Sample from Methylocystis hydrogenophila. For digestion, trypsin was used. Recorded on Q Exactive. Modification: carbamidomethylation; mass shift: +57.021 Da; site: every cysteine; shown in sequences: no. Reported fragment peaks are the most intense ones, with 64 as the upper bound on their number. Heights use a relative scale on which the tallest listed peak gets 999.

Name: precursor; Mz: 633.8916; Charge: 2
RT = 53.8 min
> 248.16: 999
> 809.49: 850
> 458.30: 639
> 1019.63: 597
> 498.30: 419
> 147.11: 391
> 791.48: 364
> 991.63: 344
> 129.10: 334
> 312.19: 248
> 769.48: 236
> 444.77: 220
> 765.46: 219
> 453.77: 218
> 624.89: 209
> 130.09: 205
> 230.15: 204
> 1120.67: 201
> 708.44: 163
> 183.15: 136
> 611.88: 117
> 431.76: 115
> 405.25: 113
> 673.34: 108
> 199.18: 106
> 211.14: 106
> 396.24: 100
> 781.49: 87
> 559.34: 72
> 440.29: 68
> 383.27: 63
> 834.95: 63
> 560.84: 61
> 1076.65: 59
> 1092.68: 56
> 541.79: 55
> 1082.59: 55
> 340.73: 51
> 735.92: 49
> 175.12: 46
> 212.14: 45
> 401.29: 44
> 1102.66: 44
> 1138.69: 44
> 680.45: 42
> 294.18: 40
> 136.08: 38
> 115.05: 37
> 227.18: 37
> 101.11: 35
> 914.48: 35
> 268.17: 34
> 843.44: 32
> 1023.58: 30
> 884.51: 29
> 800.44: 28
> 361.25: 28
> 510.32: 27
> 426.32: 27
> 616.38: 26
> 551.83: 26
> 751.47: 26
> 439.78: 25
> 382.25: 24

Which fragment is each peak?
mz,ion
147.11,y1 +K
248.16,y2 +T
361.25,y3 +I
458.30,y4 +P
559.34,y5 +T
769.48,y7 +PL
884.51,y8 +D
227.18,b2 +II
383.27,b3 +R
498.30,b4 +D
708.44,b6 +PL
809.49,b7 +T
405.25,b7++
453.77,b8++ +P
1019.63,b9 +I
510.32,b9++
1120.67,b10 +T
560.84,b10++
129.10,y1-H2O
130.09,y1-NH3
230.15,y2-H2O
440.29,y4-H2O
751.47,y7-H2O
1023.58,y9-NH3
791.48,b7-H2O
396.24,b7-H2O++
444.77,b8-H2O++
1102.66,b10-H2O
551.83,b10-H2O++
199.18,a2
680.45,a6
781.49,a7
991.63,a9
1092.68,a10
624.89,prec-H2O++
183.15,int PL-CO
211.14,int PL
294.18,int PLT-H2O
312.19,int PLT
101.11,imm. K

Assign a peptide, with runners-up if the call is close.
IIRDPLTPITK
Match confidence: very strong
Alternative assignments: none found